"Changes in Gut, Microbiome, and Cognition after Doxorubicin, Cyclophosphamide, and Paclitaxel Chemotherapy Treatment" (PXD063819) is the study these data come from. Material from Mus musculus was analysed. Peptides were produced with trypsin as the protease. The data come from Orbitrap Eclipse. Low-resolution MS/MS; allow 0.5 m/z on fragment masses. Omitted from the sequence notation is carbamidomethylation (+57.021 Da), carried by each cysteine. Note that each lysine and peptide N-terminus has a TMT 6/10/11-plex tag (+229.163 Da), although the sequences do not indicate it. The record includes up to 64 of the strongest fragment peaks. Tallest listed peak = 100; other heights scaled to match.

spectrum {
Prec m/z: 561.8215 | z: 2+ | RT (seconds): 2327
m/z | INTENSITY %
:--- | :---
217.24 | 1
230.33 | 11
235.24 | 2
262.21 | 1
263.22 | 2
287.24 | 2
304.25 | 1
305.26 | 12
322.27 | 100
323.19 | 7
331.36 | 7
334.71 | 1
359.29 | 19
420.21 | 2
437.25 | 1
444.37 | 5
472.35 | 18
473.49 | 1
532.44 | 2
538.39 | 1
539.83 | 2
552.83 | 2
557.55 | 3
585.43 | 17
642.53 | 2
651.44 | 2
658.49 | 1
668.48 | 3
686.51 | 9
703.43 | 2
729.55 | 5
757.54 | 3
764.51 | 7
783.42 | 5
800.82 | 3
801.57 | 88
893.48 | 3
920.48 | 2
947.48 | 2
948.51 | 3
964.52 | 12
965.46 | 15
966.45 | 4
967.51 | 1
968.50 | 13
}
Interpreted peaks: 322.27 -> y(2)+, 801.57 -> b(5)+, 359.29 -> b(1)+, 472.35 -> b(2)+, 585.43 -> b(3)+, 305.26 -> y(2)-NH3+, 686.51 -> b(4)+, 764.51 -> y(6)+, 331.36 -> a(1)+, 783.42 -> b(5)-H2O+, 444.37 -> a(2)+, 557.55 -> a(3)+, 948.51 -> b(6)+, 668.48 -> b(4)-H2O+, 651.44 -> y(5)+, 552.83 -> precursor-H2O++, 473.49 -> b(2)+ isotope, 437.25 -> y(3)+
Proposed peptide: ELLTDFR (99%)
PTMs: only the fixed ones
Chemical formula: C48[13C]4H84N11[15N]O15
Theoretical neutral mass: 1121.6284 Da
Bonds covered: 6 of 6
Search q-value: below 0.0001
Protein's organism: Mus musculus
Order taken from the database: none